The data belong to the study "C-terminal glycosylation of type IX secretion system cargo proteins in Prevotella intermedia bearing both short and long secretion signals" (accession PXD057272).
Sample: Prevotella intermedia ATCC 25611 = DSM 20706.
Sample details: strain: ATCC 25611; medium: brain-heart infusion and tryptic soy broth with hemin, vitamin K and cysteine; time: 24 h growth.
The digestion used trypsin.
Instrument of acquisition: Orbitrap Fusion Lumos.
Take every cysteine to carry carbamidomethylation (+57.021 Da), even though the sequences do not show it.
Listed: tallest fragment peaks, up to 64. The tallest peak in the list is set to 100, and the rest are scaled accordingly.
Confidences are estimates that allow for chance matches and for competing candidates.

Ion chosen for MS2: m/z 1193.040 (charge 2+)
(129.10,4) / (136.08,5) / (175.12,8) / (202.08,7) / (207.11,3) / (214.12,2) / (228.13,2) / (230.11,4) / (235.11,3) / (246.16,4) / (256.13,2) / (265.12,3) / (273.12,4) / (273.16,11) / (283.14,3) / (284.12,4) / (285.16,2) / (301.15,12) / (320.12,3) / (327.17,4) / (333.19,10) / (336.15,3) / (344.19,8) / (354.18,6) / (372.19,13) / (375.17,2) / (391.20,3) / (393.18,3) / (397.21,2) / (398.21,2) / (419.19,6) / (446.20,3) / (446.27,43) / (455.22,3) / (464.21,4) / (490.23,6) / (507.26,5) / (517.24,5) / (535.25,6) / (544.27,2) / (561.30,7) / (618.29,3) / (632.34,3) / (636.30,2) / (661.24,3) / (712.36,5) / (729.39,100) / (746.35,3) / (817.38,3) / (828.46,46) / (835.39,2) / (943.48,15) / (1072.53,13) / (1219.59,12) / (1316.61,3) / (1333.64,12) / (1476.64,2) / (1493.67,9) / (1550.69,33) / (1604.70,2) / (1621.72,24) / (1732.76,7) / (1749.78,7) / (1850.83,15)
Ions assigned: 175.12 = y1; 246.16 = y2; 333.19 = y3; 446.27 = y4; 561.30 = y5; 632.34 = y6; 729.39 = y7; 828.46 = y8; 943.48 = y9; 1072.53 = y10; 1219.59 = y11; 1333.64 = y12; 1493.67 = y13; 1550.69 = y14; 1621.72 = y15; 1749.78 = y16; 1850.83 = y17; 202.08 = b3; 301.15 = b4; 372.19 = b5; 535.25 = b6; 636.30 = b7; 835.39 = b9; 544.27 = y5-17; 712.36 = y7-17; 1316.61 = y12-17; 1476.64 = y13-17; 1604.70 = y15-17; 1732.76 = y16-17; 283.14 = b4-18; 354.18 = b5-18; 517.24 = b6-18; 618.29 = b7-18; 746.35 = b8-18; 817.38 = b9-18; 273.16 = a4; 344.19 = a5; 507.26 = a6; 207.11 = int AY-28; 214.12 = int GGV; 228.13 = int GVA; 230.11 = int TQ; 235.11 = int AY; 265.12 = int YT; 284.12 = int PAD; 285.16 = int GGVA; 336.15 = int AYT; 375.17 = int YTQ-18; 391.20 = int GVAY; 393.18 = int YTQ; 397.21 = int PADL; 464.21 = int AYTQ; 136.08 = Y immonium
Suggested sequence: SGGVAYTQAGCNFEDVPADLSAR - 99%
PTMs: only the fixed ones
Chemical formula: C100H153N29O37S
Monoisotopic mass: 2384.0703 Da
Matched intensity: 93%
Neutral mass: 2384.065 Da